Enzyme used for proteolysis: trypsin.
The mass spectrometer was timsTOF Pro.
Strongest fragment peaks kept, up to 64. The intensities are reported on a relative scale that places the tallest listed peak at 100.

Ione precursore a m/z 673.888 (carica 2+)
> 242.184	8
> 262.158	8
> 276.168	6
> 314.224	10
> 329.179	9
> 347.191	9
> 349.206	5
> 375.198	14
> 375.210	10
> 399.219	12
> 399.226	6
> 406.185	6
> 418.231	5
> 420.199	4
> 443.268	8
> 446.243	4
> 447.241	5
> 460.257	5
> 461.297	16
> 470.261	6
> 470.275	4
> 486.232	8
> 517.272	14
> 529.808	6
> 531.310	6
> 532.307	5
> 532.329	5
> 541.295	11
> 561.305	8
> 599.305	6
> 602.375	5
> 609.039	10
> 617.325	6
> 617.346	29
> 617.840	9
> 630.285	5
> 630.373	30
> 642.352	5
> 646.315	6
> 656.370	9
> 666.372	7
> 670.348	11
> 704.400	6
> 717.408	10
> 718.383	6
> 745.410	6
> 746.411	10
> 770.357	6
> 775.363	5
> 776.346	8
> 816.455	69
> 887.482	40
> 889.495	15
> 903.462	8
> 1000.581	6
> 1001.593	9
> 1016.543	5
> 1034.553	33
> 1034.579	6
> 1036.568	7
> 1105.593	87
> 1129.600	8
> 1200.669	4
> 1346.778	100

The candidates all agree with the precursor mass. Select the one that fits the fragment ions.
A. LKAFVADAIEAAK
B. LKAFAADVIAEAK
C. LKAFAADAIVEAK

Answer: B
Count the b and y ions that match: 11 for A, 14 for B and 12 for C.

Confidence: 0.99
Matched peaks:
y3 347.191
y4 418.231
y5 531.310
y6 630.373
y7 745.410
y9 887.482
y10 1034.553
y11 1105.593
y12++ 617.346
b2 242.184
b6 602.375
b8 816.455
b10 1000.581
b12 1200.669
y3-H2O 329.179
y10-H2O 1016.543
b4-NH3 443.268
internal-ADVI 399.226